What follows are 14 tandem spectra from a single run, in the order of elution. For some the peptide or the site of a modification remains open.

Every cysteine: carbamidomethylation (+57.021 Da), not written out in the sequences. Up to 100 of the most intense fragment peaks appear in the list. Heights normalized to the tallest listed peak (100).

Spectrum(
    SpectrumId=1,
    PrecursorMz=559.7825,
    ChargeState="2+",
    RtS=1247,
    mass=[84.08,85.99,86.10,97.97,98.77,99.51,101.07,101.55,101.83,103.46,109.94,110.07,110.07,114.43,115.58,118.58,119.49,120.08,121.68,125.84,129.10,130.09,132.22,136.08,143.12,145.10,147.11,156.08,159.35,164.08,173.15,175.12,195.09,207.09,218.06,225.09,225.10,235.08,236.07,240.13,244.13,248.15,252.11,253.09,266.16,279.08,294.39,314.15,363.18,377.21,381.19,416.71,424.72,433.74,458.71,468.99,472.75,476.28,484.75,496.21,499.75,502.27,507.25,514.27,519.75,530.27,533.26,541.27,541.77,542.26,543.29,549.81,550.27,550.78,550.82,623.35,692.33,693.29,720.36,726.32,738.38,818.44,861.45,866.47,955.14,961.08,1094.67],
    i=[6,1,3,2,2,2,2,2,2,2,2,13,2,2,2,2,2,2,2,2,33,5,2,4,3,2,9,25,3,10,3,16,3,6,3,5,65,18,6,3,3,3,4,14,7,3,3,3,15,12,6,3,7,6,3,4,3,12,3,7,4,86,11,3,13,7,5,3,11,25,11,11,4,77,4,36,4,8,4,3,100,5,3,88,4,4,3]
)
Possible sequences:
#1 N[Deamidated]HKDFVTTR | 99%
Precursor error: -1.0 ppm
Matched intensity: 64%
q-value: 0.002
Neutral mass: 1117.550 Da
Interpreted peaks:
mz,ion
175.12,y1
377.21,y3
476.28,y4
623.35,y5
738.38,y6
866.47,y7
433.74,y7^2
502.27,y8^2
253.09,b2
381.19,b3
496.21,b4
720.36,y6-18
235.08,b2-18
236.07,b2-17
363.18,b3-18
225.10,a2
550.78,precursor-18^2
244.13,internal KD
266.16,internal HK
84.08,immonium K-17
110.07,immonium H
120.08,immonium F

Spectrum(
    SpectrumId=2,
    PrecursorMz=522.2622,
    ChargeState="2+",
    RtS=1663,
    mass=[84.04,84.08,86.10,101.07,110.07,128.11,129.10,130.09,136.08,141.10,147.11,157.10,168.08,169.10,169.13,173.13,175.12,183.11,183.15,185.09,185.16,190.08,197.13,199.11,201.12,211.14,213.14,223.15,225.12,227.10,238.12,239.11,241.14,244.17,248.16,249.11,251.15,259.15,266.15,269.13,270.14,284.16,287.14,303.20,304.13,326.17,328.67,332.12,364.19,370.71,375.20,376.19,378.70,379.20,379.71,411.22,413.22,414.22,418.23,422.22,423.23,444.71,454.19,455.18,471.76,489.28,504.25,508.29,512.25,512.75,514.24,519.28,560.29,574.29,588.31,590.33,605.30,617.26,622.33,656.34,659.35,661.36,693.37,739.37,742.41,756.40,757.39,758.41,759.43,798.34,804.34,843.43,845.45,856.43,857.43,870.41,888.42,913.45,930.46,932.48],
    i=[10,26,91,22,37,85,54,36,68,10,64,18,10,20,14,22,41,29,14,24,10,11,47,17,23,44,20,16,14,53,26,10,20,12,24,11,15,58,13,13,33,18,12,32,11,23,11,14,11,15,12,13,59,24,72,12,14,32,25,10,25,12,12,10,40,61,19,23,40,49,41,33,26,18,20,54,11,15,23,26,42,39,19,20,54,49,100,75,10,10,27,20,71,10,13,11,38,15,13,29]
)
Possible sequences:
#1 QGYANGYLR via the M+2 peak | 95%
Matched intensity: 16%
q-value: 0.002
Neutral mass: 1042.510 Da (M+2 peak)
Interpreted peaks:
mz,ion
175.12,y1
508.29,y4
622.33,y5
693.37,y6
856.43,y7
913.45,y8
605.30,y5-17
168.08,b2-18
332.12,b3-17
101.07,a1
512.25,precursor-18^2
84.04,immonium Q-17
86.10,immonium L/I
136.08,immonium Y
512.75,precursor-18^2 iso1
857.43,y7 iso1

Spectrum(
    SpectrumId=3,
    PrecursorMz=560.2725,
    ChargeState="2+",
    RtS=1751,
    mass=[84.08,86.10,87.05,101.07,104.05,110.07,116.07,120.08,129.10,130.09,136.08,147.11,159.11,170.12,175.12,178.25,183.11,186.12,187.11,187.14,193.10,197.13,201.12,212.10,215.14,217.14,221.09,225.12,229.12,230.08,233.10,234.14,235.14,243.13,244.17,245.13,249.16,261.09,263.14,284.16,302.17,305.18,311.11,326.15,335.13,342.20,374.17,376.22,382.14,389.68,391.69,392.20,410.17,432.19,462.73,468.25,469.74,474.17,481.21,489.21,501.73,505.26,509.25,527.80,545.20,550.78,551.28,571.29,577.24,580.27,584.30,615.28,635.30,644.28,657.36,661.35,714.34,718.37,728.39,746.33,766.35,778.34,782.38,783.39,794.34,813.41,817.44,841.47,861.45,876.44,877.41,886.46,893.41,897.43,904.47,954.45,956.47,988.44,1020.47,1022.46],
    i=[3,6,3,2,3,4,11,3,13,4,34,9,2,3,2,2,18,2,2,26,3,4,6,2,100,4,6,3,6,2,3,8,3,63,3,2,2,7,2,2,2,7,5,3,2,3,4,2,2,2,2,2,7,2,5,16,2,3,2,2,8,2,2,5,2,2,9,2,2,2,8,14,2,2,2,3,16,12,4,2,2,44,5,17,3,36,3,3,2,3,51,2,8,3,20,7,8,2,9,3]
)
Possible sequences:
#1 VE[Methyl]VYM[Oxidation]YASK | 90%
Precursor error: -1.2 ppm
Matched intensity: 62%
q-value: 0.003
Neutral mass: 1118.530 Da
Interpreted peaks:
mz,ion
147.11,y1
234.14,y2
305.18,y3
468.25,y4
615.28,y5
778.34,y6
389.68,y6^2
877.41,y7
1020.47,y8
243.13,b2
342.20,b3
505.26,b4
129.10,y1-18
130.09,y1-17
551.28,y5-64
714.34,y6-64
813.41,y7-64
956.47,y8-64
501.73,y8-18^2
225.12,b2-18
215.14,a2
235.14,internal VY-28
263.14,internal VY
311.11,internal YM[Oxidation]
382.14,internal M[Oxidation]YA
410.17,internal VYM[Oxidation]
474.17,internal YM[Oxidation]Y
545.20,internal YM[Oxidation]YA
84.08,immonium K-17
104.05,immonium M
136.08,immonium Y

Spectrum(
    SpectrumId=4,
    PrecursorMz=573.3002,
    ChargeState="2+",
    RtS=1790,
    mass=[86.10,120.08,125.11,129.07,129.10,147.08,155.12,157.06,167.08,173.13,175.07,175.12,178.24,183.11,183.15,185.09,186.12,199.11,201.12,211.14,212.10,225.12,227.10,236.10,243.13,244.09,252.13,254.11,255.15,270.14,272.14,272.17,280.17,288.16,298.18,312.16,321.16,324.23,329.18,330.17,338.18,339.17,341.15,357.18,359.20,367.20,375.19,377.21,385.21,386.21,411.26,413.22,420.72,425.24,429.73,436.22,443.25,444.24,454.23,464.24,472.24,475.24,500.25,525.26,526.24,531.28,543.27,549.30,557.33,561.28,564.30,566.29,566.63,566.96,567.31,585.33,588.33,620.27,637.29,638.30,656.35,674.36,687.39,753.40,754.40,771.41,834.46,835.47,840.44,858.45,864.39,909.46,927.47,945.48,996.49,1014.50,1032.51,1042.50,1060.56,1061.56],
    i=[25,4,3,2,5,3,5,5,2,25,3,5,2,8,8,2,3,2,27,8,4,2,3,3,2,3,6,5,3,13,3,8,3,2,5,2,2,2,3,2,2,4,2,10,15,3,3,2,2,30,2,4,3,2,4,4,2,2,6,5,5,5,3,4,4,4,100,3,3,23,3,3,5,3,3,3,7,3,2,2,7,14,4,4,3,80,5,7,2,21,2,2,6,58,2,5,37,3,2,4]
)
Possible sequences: unknown
Neutral mass: 1144.586 Da

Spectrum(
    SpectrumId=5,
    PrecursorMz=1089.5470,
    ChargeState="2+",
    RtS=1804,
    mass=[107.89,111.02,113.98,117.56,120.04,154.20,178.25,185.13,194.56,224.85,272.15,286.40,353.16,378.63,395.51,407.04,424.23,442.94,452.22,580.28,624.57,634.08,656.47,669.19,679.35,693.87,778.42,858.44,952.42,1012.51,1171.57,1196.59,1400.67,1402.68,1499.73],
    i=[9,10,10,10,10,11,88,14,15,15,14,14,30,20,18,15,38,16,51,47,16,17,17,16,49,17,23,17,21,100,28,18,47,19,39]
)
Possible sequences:
#1 AGSHVQVVGTASPEGGAE[Methyl]LNQR | 35%
Neutral mass: 2177.079 Da
Interpreted peaks:
mz,ion
858.44,y8
1171.57,y11
1400.67,y14
1499.73,y15
353.16,b4
452.22,b5
580.28,b6
679.35,b7
778.42,b8
424.23,a5

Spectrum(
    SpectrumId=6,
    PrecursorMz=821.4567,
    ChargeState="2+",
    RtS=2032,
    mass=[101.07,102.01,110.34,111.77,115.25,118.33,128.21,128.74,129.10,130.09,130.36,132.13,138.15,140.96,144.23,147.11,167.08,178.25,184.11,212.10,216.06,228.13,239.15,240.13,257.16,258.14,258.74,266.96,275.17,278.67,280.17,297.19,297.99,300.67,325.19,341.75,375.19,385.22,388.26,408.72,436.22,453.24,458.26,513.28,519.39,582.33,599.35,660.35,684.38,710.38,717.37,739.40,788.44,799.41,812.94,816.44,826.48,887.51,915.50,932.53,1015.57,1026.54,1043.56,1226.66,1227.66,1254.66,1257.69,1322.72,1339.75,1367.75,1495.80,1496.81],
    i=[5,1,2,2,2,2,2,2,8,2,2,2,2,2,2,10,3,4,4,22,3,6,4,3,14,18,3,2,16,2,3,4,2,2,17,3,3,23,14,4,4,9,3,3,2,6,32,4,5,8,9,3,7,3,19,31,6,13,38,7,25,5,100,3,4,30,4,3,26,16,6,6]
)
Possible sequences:
#1 RIDQFGVVQPNIQK | 99%
Precursor error: -0.6 ppm
Matched intensity: 88%
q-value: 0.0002
Neutral mass: 1640.899 Da
Interpreted peaks:
mz,ion
147.11,y1
275.17,y2
388.26,y3
599.35,y5
826.48,y7
1257.69,y11
385.22,b3
513.28,b4
660.35,b5
717.37,b6
816.44,b7
408.72,b7^2
915.50,b8
458.26,b8^2
1043.56,b9
1254.66,b11
1367.75,b12
684.38,b12^2
1495.80,b13
129.10,y1-18
130.09,y1-17
257.16,y2-18
258.14,y2-17
582.33,y5-17
710.38,y6-17
799.41,b7-17
1026.54,b9-17
739.40,b13-18^2
788.44,a7
887.51,a8
1015.57,a9
1226.66,a11
1339.75,a12
812.94,precursor-17^2
184.11,internal PN-28
212.10,internal PN
228.13,internal VQ
325.19,internal VQP
453.24,internal QPNI
101.07,immonium Q
1227.66,a11 iso1
1496.81,b13 iso1

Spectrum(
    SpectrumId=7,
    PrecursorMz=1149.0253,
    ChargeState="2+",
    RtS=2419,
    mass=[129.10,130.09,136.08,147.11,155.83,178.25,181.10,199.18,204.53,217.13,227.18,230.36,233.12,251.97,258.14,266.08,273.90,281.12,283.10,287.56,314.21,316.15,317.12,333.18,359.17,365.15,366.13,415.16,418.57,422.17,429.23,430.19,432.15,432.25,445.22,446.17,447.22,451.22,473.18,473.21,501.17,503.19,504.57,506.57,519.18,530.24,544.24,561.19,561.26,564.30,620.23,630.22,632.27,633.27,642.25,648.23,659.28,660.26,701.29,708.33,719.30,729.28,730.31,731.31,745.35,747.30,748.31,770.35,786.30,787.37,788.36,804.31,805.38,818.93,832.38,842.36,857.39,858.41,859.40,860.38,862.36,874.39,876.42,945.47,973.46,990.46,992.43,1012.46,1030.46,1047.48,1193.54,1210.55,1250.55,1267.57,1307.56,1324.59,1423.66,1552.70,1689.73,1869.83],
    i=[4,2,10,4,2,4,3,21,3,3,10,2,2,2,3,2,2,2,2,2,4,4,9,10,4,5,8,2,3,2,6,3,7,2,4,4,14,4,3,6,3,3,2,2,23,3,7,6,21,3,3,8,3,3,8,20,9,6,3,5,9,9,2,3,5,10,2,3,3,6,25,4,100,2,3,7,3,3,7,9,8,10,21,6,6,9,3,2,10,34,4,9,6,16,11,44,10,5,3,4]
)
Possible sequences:
#1 LISDYH[Oxidation]EVGGYGNAPFNNGEK | 75%
Neutral mass: 2296.036 Da
Interpreted peaks:
mz,ion
147.11,y1
333.18,y3
447.22,y4
561.26,y5
708.33,y6
805.38,y7
876.42,y8
990.46,y9
1047.48,y10
1210.55,y11
1267.57,y12
1324.59,y13
1423.66,y14
1552.70,y15
992.43,y18^2
227.18,b2
314.21,b3
429.23,b4
745.35,b6
874.39,b7
973.46,b8
129.10,y1-18
130.09,y1-17
258.14,y2-18
316.15,y3-17
430.19,y4-17
544.24,y5-17
787.37,y7-18
788.36,y7-17
858.41,y8-18
859.40,y8-17
1030.46,y10-17
1307.56,y13-17
860.38,b16-17^2
199.18,a2
945.47,a8
283.10,internal H[Oxidation]E
317.12,internal YH[Oxidation]
359.17,internal PFN
366.13,internal SDY
415.16,internal NNGE
432.15,internal DYH[Oxidation]
446.17,internal YH[Oxidation]E
473.21,internal PFNN
519.18,internal SDYH[Oxidation]
530.24,internal PFNNG
561.19,internal DYH[Oxidation]E
659.28,internal PFNNGE
136.08,immonium Y

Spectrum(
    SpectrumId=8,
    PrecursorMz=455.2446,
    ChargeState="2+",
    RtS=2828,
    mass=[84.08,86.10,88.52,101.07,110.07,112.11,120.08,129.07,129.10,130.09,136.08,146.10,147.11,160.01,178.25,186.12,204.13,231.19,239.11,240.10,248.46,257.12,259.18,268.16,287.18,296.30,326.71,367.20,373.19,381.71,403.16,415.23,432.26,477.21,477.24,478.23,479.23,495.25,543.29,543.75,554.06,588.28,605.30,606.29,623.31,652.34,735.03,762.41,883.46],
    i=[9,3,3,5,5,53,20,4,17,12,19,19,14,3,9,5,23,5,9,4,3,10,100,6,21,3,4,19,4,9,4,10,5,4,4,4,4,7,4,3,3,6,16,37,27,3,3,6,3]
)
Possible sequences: no confident match
Neutral mass: 908.475 Da

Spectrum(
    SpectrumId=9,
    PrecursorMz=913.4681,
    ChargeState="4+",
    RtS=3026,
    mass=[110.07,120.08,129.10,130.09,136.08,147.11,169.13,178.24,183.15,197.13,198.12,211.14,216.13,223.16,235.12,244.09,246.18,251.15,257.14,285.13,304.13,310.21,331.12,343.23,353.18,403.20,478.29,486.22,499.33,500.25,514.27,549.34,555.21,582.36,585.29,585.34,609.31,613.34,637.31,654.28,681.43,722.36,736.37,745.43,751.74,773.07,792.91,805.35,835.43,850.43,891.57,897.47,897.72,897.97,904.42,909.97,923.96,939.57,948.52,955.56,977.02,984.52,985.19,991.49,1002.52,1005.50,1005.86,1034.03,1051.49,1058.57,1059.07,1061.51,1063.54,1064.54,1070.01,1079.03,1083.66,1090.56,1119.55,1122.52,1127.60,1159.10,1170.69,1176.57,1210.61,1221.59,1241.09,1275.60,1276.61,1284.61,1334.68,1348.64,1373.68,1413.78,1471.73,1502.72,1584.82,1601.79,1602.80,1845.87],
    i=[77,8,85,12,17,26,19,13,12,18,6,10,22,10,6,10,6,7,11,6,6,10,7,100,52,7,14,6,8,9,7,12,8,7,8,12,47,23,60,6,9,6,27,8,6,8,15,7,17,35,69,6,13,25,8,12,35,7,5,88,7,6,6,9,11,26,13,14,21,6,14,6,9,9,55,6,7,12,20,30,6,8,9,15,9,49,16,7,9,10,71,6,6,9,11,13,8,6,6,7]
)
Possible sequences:
#1 [Glu->pyro-Glu]-EIQFHPTTDAVLHIDFYEVNESKPIVM[Oxidation]GVPVK | 65%
Neutral mass: 3649.843 Da
Interpreted peaks:
mz,ion
147.11,y1
246.18,y2
343.23,y3
499.33,y5
745.43,y7
955.56,y9
478.29,y9^2
1083.66,y10
1170.69,y11
1413.78,y13
1034.03,y18^2
1090.56,y19^2
1159.10,y20^2
773.07,y20^3
353.18,b3
500.25,b4
637.31,b5
1051.49,b9
1122.52,b10
1221.59,b11
1334.68,b12
1471.73,b13
736.37,b13^2
1584.82,b14
792.91,b14^2
850.43,b15^2
923.96,b16^2
1005.50,b17^2
1070.01,b18^2
1119.55,b19^2
1176.57,b20^2
1241.09,b21^2
1284.61,b22^2
129.10,y1-18
130.09,y1-17
582.36,y6-64
681.43,y7-64
891.57,y9-64
1058.57,y19-64^2
1061.51,b18-17^2
1275.60,b22-18^2
197.13,a2
609.31,a5
897.47,precursor-64^4
183.15,internal PI-28
198.12,internal SK-18
211.14,internal PI
216.13,internal SK
223.16,internal LH-28
235.12,internal HP
244.09,internal NE
251.15,internal LH
257.14,internal FH-28
285.13,internal FH
304.13,internal VM[Oxidation]G
310.21,internal PIV
331.12,internal NES
403.20,internal VM[Oxidation]GV
486.22,internal PTTDA
514.27,internal PIVM[Oxidation]G
555.21,internal DFYE
585.29,internal PTTDAV
613.34,internal PIVM[Oxidation]GV
110.07,immonium H
120.08,immonium F
136.08,immonium Y
897.72,precursor-64^4 iso1
897.97,precursor-64^4 iso2
1059.07,y19-64^2 iso1

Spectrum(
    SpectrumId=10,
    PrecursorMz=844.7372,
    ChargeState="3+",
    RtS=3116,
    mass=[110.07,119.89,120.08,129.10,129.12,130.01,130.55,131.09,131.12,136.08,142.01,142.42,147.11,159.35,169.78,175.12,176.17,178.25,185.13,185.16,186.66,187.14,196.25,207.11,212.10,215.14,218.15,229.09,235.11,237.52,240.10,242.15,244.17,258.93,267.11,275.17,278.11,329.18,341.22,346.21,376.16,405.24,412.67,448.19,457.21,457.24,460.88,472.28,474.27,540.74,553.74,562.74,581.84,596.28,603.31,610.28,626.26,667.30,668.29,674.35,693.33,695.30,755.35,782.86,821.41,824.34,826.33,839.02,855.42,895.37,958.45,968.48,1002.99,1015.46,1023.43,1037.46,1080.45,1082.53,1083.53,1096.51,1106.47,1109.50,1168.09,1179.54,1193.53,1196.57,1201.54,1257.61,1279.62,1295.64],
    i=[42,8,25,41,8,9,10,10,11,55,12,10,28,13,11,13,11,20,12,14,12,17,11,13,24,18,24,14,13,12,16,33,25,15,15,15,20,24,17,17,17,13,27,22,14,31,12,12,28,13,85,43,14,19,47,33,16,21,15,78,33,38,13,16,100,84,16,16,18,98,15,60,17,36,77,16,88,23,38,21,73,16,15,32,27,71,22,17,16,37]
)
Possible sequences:
#1 LQVSNEEAQTLVNNFFAEQQAK with an aluminium ion in place of three protons (+23.958 Da) (unlocalised) | 90%
Neutral mass: 2531.190 Da
Interpreted peaks:
mz,ion
147.11,y1
218.15,y2
346.21,y3
474.27,y4
603.31,y5
674.35,y6
821.41,y7
968.48,y8
1082.53,y9
1196.57,y10
1295.64,y11
242.15,b2
341.22,b3
695.30,b6
824.34,b7
895.37,b8
1023.43,b9
129.10,y1-18
329.18,y3-17
457.24,y4-17
1179.54,y10-17
1201.54,y21-17^2
1106.47,b10-18
667.30,a6
187.14,internal TL-28
215.14,internal TL
229.09,internal NN
376.16,internal NNF
457.21,internal AEQQ
120.08,immonium F

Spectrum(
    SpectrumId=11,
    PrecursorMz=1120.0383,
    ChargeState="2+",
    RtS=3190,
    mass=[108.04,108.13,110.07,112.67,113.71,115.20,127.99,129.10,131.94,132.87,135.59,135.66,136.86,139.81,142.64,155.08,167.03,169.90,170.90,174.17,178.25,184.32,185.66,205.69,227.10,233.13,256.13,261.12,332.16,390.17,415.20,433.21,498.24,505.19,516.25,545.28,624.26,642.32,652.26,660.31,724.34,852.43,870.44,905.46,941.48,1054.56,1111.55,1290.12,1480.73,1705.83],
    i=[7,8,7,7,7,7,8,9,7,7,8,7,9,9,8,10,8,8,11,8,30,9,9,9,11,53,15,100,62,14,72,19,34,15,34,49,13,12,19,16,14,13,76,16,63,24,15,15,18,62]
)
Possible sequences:
#1 [Delta:H(2)C(2)]-YAATTPEYDFIAPIDGFGHK | 40%
Neutral mass: 2238.062 Da
Interpreted peaks:
mz,ion
545.28,y5
660.31,y6
870.44,y8
941.48,y9
1054.56,y10
1705.83,y15
261.12,b2
332.16,b3
433.21,b4
129.10,y1-18
852.43,y8-18
415.20,b4-18
516.25,b5-18
233.13,a2
227.10,internal PE
390.17,internal PEY
505.19,internal PEYD
652.26,internal PEYDF
110.07,immonium H

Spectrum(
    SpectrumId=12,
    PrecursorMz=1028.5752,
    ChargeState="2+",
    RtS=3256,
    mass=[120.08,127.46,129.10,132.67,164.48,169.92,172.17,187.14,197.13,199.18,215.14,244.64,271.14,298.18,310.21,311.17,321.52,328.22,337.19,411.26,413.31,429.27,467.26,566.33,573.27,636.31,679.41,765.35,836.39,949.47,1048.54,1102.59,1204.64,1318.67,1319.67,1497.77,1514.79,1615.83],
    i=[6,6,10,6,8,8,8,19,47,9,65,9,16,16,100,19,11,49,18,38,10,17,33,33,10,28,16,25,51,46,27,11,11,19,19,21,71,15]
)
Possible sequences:
#1 ITLLTPVNK[Formyl]VIAENFNGGK | 90%
Precursor error: -0.3 ppm
Matched intensity: 88%
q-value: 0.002
Neutral mass: 2055.136 Da
Interpreted peaks:
mz,ion
636.31,y6
765.35,y7
836.39,y8
949.47,y9
1048.54,y10
1204.64,y11
1318.67,y12
1514.79,y14
1615.83,y15
215.14,b2
328.22,b3
129.10,y1-18
1497.77,y14-17
197.13,b2-18
310.21,b3-18
187.14,a2
271.14,internal NK[Formyl]
298.18,internal TPV
311.17,internal PVN
411.26,internal LTPV
429.27,internal TLLT
467.26,internal PVNK[Formyl]
566.33,internal PVNK[Formyl]V
679.41,internal PVNK[Formyl]VI
120.08,immonium F
1319.67,y12 iso1

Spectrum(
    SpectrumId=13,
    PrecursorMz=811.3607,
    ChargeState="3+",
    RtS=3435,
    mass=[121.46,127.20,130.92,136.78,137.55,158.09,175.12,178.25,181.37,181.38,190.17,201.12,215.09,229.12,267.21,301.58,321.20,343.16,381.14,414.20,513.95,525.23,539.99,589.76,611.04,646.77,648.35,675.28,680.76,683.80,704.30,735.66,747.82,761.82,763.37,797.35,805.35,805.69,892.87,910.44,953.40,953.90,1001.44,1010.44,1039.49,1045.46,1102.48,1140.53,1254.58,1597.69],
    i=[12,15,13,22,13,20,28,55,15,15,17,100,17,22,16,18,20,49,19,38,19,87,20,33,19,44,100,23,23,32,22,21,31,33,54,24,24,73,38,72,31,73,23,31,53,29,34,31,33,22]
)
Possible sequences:
#1 DLNALAQGLDENTEFDMLQTR + a calcium ion in place of two protons (+37.947 Da) (site open) | 90%
Neutral mass: 2431.060 Da
Interpreted peaks:
mz,ion
175.12,y1
648.35,y5
763.37,y6
910.44,y7
1039.49,y8
1140.53,y9
1254.58,y10
953.40,y16^2
1045.46,y18^2
1102.48,y19^2
229.12,b2
343.16,b3
414.20,b4
158.09,y1-17
683.80,y11-17^2
1001.44,y17-17^2
201.12,a2
805.35,precursor-18^3
805.69,precursor-17^3

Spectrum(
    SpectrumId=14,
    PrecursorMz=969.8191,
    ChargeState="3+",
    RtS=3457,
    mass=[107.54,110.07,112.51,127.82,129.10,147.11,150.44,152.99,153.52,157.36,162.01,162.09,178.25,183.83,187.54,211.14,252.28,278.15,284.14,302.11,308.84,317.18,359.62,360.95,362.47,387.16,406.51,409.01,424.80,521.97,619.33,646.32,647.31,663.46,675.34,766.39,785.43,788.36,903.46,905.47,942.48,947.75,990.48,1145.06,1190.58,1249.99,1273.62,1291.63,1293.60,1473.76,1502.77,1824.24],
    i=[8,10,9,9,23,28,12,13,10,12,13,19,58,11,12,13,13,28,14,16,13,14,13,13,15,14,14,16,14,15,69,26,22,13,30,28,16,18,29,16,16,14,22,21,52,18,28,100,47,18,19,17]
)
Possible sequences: none found
Neutral mass: 2906.435 Da

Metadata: Derived from Prevotella intermedia ATCC 25611 = DSM 20706. Prevotella intermedia was fractionated into membrane, soluble, detergent-extracted inner membrane and outer membrane vesicle samples to characterise its O-glycoproteome. Some membrane and vesicle samples were partially deglycosylated with trifluoromethanesulfonic acid. Proteins were separated by SDS-PAGE into 12 gel segments, digested and analysed by LC-MS/MS. Sample details: strain: ATCC 25611. Peptides were generated by digestion with trypsin. Instrument used: Orbitrap Fusion Lumos.